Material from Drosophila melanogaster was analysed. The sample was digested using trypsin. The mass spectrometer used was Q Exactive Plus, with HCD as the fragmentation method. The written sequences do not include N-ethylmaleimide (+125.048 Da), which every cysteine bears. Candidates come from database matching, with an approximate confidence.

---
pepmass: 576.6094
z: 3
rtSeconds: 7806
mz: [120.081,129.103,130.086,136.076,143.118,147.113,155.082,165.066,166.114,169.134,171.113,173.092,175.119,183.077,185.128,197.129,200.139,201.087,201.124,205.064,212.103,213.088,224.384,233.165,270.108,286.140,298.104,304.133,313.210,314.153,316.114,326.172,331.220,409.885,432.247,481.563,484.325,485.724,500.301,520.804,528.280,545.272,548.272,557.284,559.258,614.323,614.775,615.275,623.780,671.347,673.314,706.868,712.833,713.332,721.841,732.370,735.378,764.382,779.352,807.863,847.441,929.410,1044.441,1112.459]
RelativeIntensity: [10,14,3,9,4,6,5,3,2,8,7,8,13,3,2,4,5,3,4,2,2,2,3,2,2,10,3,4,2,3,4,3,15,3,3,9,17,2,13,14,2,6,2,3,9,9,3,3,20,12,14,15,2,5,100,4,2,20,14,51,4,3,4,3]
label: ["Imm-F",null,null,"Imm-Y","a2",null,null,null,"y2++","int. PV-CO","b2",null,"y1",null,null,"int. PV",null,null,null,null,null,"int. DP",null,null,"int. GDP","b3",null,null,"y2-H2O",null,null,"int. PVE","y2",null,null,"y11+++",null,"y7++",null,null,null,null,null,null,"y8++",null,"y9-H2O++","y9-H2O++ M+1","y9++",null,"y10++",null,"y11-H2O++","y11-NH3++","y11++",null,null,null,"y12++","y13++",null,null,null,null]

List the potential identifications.
IGDPVEFEMTYDRR (confidence 99%)